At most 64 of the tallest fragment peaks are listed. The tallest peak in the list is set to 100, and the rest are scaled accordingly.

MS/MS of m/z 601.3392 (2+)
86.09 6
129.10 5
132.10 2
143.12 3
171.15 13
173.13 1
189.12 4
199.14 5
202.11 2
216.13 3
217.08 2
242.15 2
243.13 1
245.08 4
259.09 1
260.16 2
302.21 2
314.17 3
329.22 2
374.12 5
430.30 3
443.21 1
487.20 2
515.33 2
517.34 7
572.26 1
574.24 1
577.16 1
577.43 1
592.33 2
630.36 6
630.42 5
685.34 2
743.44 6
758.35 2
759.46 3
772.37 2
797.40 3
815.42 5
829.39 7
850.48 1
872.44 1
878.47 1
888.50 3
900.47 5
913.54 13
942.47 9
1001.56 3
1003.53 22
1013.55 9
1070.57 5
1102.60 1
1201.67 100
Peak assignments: immonium L/I at 86.09, y1 at 132.10, a2 at 171.15, y2 at 189.12, b2 at 199.14, y3 at 302.21, b3 at 314.17, int LSK at 329.22, int DEE at 374.12, y4 at 430.30, b4 at 443.21, int DEEL at 487.20, y5 at 517.34, b5 at 572.26, precursor-H2O++ at 592.33, y6 at 630.42, b6 at 685.34, y7 at 759.46, b7 at 772.37, y8 at 888.50, b8 at 900.47, y9 at 1003.53, b9 at 1013.55, b10 at 1070.57, y10 at 1102.60, precursor at 1201.67
Proposed peptide: VVDEELSKLGL (99%)
Molecular formula: C53H92N12O19
Calculated monoisotopic mass: 1200.6602 Da
Mass error: +3.1 ppm
Explained intensity: 71%
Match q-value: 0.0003
Protein match: Lon protease homolog, mitochondrial (LONP1, P36776)
Observed mass: 1200.664 Da
Order not fixed by the main ion series: none

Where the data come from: Sample from Homo sapiens. Experimental condition: run type: fraction series; strain: SK-N-MC expressing HLA-A*02:01; material: cells; health: Ewing sarcoma; treatment: untreated; extract: HLA class I peptides (bb7.2 immunoprecipitation); fraction: 7. Data were acquired on peptides that had not been treated with a protease. Instrument | Orbitrap Fusion.